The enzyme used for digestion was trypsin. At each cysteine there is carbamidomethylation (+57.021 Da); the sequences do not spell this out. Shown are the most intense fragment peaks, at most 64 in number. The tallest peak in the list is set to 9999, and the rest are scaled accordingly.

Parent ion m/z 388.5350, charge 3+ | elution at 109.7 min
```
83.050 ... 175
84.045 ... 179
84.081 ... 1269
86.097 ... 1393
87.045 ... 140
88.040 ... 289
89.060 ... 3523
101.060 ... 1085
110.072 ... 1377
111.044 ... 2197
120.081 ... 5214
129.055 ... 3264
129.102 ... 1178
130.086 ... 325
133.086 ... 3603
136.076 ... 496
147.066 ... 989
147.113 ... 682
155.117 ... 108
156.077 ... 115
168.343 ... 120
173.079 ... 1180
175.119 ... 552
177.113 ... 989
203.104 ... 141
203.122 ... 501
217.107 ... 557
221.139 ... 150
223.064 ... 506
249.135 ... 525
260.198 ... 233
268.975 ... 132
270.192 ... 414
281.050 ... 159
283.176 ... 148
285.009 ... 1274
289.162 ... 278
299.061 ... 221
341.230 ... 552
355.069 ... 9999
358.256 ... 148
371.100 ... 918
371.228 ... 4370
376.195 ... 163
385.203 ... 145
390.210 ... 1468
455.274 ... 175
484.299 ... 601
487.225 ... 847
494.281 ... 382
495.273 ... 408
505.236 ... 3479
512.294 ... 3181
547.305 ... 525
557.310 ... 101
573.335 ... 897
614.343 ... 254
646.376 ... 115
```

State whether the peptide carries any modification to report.
Nope.

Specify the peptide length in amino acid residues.
10 amino acid residues.

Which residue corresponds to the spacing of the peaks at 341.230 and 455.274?
The gap comes to 114.044. The residue that fits is asparagine (N), residue mass 114.043.

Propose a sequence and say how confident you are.
RLANGFDTNR
P(correct): 99%
Next best: none

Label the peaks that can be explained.
- 120.081: Imm-F
- 505.236: y4
- 512.294: b5
- 390.210: y3
- 86.097: Imm-L/I
- 487.225: y4-H2O
- 484.299: a5
- 175.119: y1
- 341.230: b3
- 270.192: b2
- 494.281: b5-H2O
- 88.040: Imm-D
- 289.162: y2
- 455.274: b4

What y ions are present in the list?
y1, y2, y3 and y4.

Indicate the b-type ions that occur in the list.
b2, b3, b4 and b5.

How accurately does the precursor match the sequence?
Taking 388.5354 as the calculated m/z, the error equals -1.0 ppm.